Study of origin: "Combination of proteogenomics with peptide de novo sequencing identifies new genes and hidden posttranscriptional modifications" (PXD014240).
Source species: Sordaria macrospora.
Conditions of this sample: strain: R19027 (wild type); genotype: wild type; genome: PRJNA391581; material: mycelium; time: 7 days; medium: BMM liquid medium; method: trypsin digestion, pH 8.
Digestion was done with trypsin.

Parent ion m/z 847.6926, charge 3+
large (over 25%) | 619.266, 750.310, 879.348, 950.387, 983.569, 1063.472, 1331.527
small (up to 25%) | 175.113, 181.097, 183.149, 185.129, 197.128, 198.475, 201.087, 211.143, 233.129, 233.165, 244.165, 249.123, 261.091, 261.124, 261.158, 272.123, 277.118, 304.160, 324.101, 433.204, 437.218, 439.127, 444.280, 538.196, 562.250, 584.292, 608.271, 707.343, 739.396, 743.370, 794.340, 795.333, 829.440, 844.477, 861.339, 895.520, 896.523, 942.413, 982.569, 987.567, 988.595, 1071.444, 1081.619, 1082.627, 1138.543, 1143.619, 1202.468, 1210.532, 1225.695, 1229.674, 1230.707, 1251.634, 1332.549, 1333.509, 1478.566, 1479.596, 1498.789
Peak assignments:
| m/z | ion |
|---|---|
| 185.13 | internal-LA |
| 201.09 | internal-AE |
| 233.17 | internal-FL-CO |
| 249.12 | internal-EF-CO |
| 261.09 | internal-EM |
| 261.16 | internal-FL |
| 277.12 | internal-EF |
| 304.16 | y2+ |
| 324.10 | b2+ |
| 433.20 | y3+ |
| 439.13 | b3+ |
| 538.20 | b4+ |
| 562.25 | y4+ |
| 619.27 | y5+ |
| 750.31 | y6+ |
| 795.33 | b6+ |
| 861.34 | y7-H2O+ |
| 879.35 | y7+ |
| 950.39 | y8+ |
| 1063.47 | y9+ |
| 1071.44 | b8+ |
| 1210.53 | y10+ |
| 1331.53 | b10+ |
Best hit: YC(+57.02)DVKEFEMEFLAEMGEEER
Probability: 0.99
Mods: carbamidomethylation on C2 | Molecular formula: C109H161N25O39S3 | Monoisotopic mass: 2540.0546 Da | Precursor error: +0.6 ppm | Explained intensity: 59% | Bonds covered: 14 of 19 | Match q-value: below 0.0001 | Protein's organism: Sordaria macrospora | Order not fixed by the main ion series: Y1-C2, K5-E6, F7-E8, M9-E10, E19-R20